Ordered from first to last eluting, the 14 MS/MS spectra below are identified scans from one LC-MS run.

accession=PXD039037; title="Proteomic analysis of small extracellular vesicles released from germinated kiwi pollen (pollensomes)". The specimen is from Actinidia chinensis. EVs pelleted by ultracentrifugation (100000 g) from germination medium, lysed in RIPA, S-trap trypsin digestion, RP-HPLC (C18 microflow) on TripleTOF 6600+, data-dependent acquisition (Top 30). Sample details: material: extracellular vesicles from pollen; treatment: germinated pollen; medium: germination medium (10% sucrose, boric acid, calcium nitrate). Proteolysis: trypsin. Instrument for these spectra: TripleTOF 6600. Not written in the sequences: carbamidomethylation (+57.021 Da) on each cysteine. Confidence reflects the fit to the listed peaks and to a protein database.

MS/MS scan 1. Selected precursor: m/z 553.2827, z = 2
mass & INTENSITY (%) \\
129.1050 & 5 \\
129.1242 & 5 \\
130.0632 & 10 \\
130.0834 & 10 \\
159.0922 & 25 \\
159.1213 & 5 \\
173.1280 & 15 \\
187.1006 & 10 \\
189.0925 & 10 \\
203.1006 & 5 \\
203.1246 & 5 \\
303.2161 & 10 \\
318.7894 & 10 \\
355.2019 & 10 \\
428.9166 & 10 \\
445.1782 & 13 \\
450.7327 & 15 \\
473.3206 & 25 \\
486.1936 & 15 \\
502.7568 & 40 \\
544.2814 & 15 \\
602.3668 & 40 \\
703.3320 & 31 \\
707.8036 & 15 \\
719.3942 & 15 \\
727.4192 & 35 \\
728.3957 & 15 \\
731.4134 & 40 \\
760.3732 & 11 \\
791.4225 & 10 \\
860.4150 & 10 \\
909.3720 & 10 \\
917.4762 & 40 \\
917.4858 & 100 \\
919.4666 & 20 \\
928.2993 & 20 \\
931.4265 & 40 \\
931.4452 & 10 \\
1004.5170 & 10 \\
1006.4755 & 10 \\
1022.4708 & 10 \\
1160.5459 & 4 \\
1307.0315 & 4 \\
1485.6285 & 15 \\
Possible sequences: {"TSWEEGLKR": 0.99}
Assignments:
159.0922	imm W
303.2161	y2
450.7327	y7-NH3(2+)
473.3206	y4
486.1936	b4-H2O
502.7568	y8(2+)
544.2814	parent-H2O(2+)
602.3668	y5
731.4134	y6
917.4858	y7
931.4452	b8
1004.5170	y8

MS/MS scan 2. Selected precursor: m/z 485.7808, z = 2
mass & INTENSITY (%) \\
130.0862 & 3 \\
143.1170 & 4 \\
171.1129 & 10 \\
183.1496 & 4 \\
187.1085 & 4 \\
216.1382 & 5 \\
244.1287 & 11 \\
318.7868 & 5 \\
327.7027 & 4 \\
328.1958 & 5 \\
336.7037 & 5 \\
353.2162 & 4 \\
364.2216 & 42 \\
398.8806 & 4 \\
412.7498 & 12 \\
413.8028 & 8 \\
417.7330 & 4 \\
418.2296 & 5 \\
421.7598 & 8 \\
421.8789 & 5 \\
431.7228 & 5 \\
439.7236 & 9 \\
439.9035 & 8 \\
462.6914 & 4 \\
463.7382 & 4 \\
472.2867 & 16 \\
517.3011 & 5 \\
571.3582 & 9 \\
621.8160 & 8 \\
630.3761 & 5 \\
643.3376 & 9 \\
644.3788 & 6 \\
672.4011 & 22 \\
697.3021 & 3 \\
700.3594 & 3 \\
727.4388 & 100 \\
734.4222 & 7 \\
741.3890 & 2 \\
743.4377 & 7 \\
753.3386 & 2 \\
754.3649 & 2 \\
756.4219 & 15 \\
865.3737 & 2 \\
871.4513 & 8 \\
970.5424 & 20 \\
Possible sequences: {"SGVPLVAAEK": 0.90}
Assignments:
130.0862	y1-NH3
143.1170	internal VA-CO
171.1129	internal VA
216.1382	a3
244.1287	b3
364.2216	y7(2+)
418.2296	y4
517.3011	y5
630.3761	y6
727.4388	y7

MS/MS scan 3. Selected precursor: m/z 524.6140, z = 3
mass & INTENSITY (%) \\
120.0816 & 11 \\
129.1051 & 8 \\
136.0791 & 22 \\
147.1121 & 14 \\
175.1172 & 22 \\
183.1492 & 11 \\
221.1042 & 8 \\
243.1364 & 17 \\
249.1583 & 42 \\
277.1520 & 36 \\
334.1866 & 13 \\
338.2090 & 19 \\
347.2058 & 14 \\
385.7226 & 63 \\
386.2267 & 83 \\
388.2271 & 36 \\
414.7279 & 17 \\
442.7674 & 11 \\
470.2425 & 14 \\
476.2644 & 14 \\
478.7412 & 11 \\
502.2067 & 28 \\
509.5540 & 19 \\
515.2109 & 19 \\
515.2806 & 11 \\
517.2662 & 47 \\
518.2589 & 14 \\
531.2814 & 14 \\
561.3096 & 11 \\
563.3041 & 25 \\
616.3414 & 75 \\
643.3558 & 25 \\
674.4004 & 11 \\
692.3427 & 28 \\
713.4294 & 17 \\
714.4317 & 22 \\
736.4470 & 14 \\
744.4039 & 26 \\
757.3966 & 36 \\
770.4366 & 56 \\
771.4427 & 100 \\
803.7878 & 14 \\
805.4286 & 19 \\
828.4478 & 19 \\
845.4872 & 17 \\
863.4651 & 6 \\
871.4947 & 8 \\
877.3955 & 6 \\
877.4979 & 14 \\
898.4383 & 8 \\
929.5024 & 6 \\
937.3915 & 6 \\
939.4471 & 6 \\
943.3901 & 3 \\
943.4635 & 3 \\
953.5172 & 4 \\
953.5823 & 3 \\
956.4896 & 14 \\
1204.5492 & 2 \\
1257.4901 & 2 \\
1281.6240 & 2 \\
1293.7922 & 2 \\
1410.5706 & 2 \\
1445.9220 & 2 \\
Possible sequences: {"FRLPENAQVDQVR": 0.99}
Assignments:
120.0816	imm F
175.1172	y1
414.7279	b7(2+)
470.2425	b8-NH3(2+)
517.2662	y4
616.3414	y5
643.3558	b5
744.4039	y6
757.3966	b6
828.4478	b7
956.4896	b8
1281.6240	b11-NH3

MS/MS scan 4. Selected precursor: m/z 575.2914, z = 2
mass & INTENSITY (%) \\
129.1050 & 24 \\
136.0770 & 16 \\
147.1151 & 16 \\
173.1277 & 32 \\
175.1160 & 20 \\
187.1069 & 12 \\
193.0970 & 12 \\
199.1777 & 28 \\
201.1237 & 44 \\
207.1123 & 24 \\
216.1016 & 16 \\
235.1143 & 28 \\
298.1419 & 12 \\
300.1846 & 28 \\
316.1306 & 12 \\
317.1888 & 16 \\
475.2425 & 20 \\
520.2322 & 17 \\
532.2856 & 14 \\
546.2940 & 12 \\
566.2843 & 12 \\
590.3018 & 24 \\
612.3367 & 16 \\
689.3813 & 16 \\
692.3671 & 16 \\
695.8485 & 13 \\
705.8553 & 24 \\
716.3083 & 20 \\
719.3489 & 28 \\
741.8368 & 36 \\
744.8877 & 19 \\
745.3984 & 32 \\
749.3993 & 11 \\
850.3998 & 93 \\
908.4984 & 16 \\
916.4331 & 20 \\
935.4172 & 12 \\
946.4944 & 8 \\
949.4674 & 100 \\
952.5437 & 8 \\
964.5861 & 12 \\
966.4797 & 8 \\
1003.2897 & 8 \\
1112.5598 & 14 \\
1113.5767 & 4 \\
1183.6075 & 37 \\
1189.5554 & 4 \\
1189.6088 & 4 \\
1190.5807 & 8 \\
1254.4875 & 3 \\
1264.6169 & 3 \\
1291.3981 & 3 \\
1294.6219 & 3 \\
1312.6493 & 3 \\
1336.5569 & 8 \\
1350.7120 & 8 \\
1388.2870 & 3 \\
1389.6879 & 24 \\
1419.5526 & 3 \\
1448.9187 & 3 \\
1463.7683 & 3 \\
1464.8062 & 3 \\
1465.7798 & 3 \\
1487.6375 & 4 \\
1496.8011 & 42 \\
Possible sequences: {"SIVMECLAAR": 0.99}
Assignments:
173.1277	a2
175.1160	y1
201.1237	b2
317.1888	y3
475.2425	y8(2+)
566.2843	parent-H2O(2+)
590.3018	y5
719.3489	y6
850.3998	y7
949.4674	y8

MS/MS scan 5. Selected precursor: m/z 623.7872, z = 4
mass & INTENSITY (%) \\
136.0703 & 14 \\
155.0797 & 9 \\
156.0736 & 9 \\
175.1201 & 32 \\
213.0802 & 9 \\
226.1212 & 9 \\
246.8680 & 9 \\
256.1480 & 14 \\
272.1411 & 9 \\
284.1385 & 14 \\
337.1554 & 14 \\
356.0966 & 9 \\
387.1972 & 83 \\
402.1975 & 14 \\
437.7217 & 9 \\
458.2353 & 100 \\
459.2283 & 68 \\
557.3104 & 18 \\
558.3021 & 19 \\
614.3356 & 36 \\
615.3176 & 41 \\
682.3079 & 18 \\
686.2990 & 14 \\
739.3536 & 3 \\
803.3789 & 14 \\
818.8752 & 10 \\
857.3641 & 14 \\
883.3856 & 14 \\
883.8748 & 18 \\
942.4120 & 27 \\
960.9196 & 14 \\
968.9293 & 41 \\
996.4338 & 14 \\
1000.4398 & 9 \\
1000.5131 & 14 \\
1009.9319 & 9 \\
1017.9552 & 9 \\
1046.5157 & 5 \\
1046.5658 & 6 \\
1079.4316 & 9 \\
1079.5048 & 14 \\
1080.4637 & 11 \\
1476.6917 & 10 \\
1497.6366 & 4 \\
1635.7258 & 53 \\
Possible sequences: {"LTAHEVMCHPWICENGVAPDR": 0.90}
Assignments:
175.1201	y1
284.1385	internal PW
387.1972	y3
458.2353	y4
557.3104	y5
614.3356	y6
686.2990	internal PWICE
942.4120	b8
1017.9552	b17(2+)
1635.7258	b13

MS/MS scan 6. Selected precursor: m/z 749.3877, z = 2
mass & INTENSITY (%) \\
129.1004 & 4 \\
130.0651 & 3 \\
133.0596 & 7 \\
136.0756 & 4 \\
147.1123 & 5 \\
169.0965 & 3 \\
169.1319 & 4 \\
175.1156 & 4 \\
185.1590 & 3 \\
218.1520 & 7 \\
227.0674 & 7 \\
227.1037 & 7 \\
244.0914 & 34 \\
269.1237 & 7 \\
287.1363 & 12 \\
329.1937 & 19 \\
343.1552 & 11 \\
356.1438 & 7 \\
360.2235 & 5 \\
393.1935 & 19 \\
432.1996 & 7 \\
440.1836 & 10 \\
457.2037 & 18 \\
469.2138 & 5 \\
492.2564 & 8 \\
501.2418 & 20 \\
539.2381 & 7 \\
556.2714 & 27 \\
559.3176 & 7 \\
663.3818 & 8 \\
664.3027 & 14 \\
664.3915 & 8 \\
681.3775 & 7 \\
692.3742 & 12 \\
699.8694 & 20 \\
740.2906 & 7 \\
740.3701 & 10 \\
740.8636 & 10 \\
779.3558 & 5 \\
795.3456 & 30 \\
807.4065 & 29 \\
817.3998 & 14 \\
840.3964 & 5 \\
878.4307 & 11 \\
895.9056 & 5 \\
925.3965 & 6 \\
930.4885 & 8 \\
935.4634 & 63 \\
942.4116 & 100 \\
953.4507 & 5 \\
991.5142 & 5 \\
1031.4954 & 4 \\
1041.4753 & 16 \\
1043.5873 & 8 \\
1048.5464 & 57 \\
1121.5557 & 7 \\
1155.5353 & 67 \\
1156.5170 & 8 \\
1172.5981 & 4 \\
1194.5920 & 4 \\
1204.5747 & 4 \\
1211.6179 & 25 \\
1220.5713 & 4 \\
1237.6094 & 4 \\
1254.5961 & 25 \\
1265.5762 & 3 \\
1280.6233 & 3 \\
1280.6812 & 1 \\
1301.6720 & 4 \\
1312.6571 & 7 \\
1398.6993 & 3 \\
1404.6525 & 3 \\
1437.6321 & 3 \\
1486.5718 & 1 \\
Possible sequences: {"VPEELLEEAQAAAK": 0.90}
Assignments:
129.1004	y1-H2O
147.1123	y1
169.1319	a2
218.1520	y2
360.2235	y4
559.3176	y6
663.3818	b6-H2O
681.3775	b6
699.8694	y13(2+)
817.3998	y8
930.4885	y9
1043.5873	y10
1121.5557	b10-NH3
1172.5981	y11
1280.6233	b12
1301.6720	y12
1398.6993	y13

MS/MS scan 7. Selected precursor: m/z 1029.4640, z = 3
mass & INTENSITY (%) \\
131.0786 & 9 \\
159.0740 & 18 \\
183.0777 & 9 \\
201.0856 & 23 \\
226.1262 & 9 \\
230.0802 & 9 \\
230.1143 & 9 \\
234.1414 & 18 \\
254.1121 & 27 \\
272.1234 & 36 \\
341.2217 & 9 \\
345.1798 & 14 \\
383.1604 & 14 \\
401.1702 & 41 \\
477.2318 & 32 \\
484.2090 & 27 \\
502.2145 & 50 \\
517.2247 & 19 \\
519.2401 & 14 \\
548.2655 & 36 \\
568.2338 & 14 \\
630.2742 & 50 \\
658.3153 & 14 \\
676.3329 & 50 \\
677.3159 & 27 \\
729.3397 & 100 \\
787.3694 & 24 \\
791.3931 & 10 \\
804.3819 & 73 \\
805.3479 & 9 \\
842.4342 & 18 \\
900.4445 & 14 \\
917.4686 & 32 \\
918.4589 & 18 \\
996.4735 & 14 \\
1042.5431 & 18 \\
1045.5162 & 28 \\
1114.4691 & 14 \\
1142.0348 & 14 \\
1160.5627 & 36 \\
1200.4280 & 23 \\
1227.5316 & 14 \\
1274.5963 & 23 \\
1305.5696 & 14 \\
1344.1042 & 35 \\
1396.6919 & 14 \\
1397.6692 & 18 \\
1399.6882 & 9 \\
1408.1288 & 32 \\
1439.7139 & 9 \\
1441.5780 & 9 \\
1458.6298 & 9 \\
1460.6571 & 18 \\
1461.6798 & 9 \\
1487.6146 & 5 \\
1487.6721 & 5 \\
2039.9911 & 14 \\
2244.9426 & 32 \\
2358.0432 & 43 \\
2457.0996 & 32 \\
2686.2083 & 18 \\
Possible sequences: {"(+42.01)-ASAETQVIGCHTVDDWNDQLQQANESK": 0.99}
Assignments:
183.0777	b2-H2O
201.0856	b2
230.1143	y4-H2O(2+)
234.1414	y2
254.1121	b3-H2O
272.1234	b3
345.1798	y3-H2O
383.1604	b4-H2O
401.1702	b4
477.2318	y4
484.2090	b5-H2O
502.2145	b5
548.2655	y5
630.2742	b6
658.3153	y6-H2O
676.3329	y6
729.3397	b7
787.3694	y7-NH3
804.3819	y7
805.3479	b15-NH3(2+)
842.4342	b8
900.4445	y8-NH3
917.4686	y8
1045.5162	y9
1114.4691	y19-NH3(2+)
1160.5627	y10
1274.5963	y11
1305.5696	b23(2+)
1408.1288	y24(2+)
1460.6571	y12
2244.9426	y19
2358.0432	y20
2457.0996	y21
2686.2083	y23

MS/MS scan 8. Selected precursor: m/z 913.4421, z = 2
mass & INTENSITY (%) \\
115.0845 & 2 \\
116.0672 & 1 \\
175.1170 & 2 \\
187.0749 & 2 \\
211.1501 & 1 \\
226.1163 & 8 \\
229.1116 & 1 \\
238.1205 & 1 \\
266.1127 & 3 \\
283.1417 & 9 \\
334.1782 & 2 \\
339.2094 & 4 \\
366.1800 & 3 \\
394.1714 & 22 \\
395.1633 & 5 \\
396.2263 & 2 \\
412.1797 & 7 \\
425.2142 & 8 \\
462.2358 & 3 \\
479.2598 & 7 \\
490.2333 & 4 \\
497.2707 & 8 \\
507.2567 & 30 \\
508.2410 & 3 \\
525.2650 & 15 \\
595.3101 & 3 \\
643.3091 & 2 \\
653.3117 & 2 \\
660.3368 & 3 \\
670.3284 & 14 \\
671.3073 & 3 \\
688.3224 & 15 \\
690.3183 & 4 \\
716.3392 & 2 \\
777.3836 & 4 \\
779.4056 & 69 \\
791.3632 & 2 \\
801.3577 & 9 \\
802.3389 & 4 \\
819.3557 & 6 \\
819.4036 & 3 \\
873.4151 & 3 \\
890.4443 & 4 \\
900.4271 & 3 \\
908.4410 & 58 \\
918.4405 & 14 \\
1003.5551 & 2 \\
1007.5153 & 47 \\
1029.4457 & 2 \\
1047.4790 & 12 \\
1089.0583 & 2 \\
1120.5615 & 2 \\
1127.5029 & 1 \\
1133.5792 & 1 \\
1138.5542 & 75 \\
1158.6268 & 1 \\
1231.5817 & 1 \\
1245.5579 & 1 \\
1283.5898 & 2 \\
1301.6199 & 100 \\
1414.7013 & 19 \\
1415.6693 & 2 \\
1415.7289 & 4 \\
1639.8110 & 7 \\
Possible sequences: {"EGPQLYMVEPSGISYR": 0.99}
Assignments:
175.1170	y1
187.0749	b2
226.1163	internal PQ
266.1127	b3-H2O
283.1417	internal GPQ
394.1714	b4-H2O
395.1633	b4-NH3
396.2263	internal GPQL
412.1797	b4
425.2142	y3
497.2707	a5
507.2567	b5-H2O
508.2410	b5-NH3
525.2650	b5
595.3101	y5
660.3368	a6
670.3284	b6-H2O
671.3073	b6-NH3
688.3224	b6
779.4056	y7
801.3577	b7-H2O
802.3389	b7-NH3
819.3557	b7
890.4443	y8-H2O
900.4271	b8-H2O
908.4410	y8
918.4405	b8
1007.5153	y9
1047.4790	b9
1120.5615	y10-H2O
1127.5029	b10-NH3
1138.5542	y10
1231.5817	b11
1283.5898	y11-H2O
1301.6199	y11
1414.7013	y12
1639.8110	y14

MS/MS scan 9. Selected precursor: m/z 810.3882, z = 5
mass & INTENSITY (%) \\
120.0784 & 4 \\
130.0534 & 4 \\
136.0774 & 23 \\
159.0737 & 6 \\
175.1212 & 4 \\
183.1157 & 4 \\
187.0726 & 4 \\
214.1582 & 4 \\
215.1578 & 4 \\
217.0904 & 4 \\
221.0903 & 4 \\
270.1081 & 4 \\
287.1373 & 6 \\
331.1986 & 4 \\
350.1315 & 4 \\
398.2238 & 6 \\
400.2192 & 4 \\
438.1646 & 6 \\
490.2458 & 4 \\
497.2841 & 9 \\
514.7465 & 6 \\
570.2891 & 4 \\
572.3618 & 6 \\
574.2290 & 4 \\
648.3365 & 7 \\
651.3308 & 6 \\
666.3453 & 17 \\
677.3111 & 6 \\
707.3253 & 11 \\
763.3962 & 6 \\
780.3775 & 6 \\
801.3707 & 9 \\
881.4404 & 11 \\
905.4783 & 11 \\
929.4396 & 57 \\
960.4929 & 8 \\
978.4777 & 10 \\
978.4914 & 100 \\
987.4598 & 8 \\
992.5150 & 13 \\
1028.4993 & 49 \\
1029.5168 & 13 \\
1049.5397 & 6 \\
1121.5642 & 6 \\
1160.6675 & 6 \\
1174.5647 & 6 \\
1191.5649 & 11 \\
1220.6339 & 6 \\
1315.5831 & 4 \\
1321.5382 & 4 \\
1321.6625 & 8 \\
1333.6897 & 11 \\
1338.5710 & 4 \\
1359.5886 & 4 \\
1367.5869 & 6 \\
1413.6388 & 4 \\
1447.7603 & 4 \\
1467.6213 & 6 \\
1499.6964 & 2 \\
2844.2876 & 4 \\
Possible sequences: {"FIHVSTDEVYGETDEDALVGNHEASQLLPTNPYSATK": 0.90}
Assignments:
120.0784	imm F
136.0774	imm Y
187.0726	internal GE
221.0903	internal YG
287.1373	internal ASQ
350.1315	internal YGE
398.2238	b3
400.2192	internal ASQL
497.2841	b4
514.7465	b9(2+)
648.3365	y6-H2O
666.3453	y6
780.3775	y7
881.4404	y8
929.4396	b8
960.4929	y9-H2O
978.4914	y9
1028.4993	b9
1191.5649	b10
1413.6388	b26-H2O(2+)
2844.2876	b26

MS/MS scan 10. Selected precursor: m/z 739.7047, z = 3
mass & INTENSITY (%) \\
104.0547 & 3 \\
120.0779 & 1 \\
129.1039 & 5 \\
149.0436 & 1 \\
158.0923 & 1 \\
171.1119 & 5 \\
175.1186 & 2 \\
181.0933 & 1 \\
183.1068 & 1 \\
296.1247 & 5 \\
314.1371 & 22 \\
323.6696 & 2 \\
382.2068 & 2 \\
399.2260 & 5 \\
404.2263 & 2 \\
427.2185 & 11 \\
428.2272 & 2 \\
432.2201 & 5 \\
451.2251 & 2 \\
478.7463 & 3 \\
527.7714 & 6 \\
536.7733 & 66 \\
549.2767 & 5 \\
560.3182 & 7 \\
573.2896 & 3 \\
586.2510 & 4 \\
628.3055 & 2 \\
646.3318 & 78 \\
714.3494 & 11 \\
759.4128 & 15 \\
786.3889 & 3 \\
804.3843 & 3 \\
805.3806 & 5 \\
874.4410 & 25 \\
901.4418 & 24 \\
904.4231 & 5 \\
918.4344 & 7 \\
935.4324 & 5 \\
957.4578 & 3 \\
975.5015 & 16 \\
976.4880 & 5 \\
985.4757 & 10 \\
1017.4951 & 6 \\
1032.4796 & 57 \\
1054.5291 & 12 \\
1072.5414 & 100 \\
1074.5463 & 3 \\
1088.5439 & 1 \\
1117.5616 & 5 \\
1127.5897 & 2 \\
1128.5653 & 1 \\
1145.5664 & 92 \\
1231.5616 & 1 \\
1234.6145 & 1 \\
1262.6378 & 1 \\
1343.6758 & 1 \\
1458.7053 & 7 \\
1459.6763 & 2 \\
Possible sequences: {"GAVGFKPEDMLPTDIPSTWR": 0.99}
Assignments:
104.0547	imm M
120.0779	imm F
158.0923	y1-NH3
171.1119	internal AV
175.1186	y1
296.1247	internal PTD-H2O
314.1371	internal PTD
323.6696	y5(2+)
399.2260	internal IPST
404.2263	a5
427.2185	internal LPTD
432.2201	b5
451.2251	b9(2+)
527.7714	y9-H2O(2+)
536.7733	y9(2+)
549.2767	y4
560.3182	b6
573.2896	b11(2+)
586.2510	internal PEDML
646.3318	y5
759.4128	y6
786.3889	b15(2+)
874.4410	y7
901.4418	b9
1032.4796	b10
1054.5291	y9-H2O
1072.5414	y9
1145.5664	b11
1343.6758	b13
1458.7053	b14

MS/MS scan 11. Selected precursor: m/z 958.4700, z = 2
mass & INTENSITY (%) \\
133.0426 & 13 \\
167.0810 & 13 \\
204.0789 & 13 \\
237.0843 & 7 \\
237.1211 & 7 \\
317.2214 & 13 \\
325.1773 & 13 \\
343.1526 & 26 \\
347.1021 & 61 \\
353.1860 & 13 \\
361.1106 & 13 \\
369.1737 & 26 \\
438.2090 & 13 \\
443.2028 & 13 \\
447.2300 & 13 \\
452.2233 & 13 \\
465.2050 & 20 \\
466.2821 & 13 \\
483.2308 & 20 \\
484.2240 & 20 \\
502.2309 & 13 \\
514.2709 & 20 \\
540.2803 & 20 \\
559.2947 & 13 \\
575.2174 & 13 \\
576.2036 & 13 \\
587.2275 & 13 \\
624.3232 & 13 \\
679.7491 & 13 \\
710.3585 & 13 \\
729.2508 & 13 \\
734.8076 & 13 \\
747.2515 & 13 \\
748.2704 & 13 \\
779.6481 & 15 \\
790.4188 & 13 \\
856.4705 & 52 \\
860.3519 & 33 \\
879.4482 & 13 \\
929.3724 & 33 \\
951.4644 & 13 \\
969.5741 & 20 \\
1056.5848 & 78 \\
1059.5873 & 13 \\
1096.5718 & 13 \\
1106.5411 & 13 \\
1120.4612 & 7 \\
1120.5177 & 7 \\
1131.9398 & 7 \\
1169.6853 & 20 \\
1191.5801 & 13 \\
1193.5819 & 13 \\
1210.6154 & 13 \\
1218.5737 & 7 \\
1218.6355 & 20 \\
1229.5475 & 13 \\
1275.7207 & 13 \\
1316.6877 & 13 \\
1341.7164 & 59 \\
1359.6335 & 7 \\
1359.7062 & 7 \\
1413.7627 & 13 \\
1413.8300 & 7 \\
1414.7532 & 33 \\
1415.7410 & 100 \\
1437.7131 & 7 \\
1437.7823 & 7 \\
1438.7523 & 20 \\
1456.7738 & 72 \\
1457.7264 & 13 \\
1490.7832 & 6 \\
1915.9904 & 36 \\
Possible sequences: {"DACIDGDLSIPEAIEAVK": 0.90}
Assignments:
133.0426	imm C(cam)
317.2214	y3
347.1021	b3
575.2174	b5
729.2508	b7-H2O
747.2515	b7
856.4705	y8
860.3519	b8
929.3724	b9-H2O
969.5741	y9
1056.5848	y10
1169.6853	y11
1341.7164	y13
1438.7523	y14-H2O
1456.7738	y14

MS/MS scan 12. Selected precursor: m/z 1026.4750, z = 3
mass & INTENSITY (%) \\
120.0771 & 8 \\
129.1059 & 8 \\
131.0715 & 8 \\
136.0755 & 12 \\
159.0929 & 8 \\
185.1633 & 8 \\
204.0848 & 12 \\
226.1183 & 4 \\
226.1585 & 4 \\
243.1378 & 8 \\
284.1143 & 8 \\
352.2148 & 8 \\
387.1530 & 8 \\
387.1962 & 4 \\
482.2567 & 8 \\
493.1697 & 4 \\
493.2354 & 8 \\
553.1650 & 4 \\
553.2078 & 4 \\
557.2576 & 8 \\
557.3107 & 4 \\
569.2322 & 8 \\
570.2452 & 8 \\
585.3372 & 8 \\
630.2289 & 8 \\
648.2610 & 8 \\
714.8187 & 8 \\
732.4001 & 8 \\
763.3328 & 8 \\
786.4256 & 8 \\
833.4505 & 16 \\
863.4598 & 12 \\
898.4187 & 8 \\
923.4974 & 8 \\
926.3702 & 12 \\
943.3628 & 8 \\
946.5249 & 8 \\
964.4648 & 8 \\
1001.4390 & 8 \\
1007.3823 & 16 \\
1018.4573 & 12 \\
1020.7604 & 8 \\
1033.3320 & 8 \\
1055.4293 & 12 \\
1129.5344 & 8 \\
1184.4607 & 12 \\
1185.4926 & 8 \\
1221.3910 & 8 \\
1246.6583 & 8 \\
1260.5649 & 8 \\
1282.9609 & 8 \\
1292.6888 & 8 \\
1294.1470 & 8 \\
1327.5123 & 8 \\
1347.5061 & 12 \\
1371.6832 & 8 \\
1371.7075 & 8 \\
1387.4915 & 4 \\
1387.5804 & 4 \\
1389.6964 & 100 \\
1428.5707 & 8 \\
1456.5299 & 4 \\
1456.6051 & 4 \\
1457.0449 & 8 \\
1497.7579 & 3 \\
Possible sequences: {"SGYFNPEMEEYVEIPSDSGITFNVQPK": 0.90}
Assignments:
136.0755	imm Y
387.1530	internal PSDS
557.2576	internal PSDSGI
569.2322	b5
585.3372	y5
732.4001	y6
833.4505	y7
926.3702	b8
946.5249	y8
1055.4293	b9
1184.4607	b10
1347.5061	b11
1371.6832	y13-H2O
1389.6964	y13
1428.5707	b12-H2O

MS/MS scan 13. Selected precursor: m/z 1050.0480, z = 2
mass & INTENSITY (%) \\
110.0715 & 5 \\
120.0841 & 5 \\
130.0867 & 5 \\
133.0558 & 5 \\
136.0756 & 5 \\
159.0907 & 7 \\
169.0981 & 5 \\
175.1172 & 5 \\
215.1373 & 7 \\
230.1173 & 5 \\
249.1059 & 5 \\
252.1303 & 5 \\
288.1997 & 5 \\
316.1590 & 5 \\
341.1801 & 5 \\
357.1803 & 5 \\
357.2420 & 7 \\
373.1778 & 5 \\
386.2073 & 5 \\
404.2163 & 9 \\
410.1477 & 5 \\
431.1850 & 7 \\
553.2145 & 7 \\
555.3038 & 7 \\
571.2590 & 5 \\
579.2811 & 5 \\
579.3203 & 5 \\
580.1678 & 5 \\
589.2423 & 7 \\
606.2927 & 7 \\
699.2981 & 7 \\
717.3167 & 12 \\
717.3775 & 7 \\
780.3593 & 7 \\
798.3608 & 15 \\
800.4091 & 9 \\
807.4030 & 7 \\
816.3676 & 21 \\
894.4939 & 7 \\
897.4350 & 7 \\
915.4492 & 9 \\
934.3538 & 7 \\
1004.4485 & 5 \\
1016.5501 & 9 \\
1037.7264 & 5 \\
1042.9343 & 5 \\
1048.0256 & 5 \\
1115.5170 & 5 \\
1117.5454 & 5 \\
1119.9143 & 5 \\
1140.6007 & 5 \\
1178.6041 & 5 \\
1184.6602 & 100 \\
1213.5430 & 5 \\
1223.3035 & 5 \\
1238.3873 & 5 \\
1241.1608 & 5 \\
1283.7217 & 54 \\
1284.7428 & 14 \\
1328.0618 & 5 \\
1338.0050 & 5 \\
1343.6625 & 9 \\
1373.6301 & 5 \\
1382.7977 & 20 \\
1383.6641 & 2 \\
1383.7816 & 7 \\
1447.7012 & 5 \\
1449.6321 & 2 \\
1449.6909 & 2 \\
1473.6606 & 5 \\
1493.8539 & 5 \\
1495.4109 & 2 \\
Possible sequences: {"DSIDSAQVVPAWLSCLPIK": 0.90}
Assignments:
130.0867	y1-NH3
159.0907	imm W
169.0981	internal PA
316.1590	b3
386.2073	internal SAQV
431.1850	b4
589.2423	b6
699.2981	b7-H2O
717.3167	b7
798.3608	b8-H2O
816.3676	b8
897.4350	b9-H2O
915.4492	b9
1016.5501	y8
1184.6602	y10
1283.7217	y11
1382.7977	y12
1493.8539	y13-NH3

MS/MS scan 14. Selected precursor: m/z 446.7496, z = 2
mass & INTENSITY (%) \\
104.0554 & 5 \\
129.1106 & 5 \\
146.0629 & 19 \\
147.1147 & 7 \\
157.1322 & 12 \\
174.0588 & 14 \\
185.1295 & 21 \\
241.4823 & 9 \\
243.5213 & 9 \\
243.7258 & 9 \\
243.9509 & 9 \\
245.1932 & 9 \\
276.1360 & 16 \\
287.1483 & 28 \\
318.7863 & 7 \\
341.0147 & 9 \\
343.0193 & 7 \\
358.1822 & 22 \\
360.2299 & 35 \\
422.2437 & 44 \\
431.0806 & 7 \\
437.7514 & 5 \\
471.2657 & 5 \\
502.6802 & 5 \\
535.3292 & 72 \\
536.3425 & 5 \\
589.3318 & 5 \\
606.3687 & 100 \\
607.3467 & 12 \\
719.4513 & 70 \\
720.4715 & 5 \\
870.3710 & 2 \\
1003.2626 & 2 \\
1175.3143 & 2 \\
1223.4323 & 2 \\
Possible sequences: {"(+42.01)-MLAIFQK": 0.99}
Assignments:
104.0554	imm M
146.0629	a1
147.1147	y1
174.0588	b1
185.1295	internal LA
276.1360	internal FQ
287.1483	b2
358.1822	b3
360.2299	y6(2+)
422.2437	y3
437.7514	parent-H2O(2+)
471.2657	b4
535.3292	y4
606.3687	y5
719.4513	y6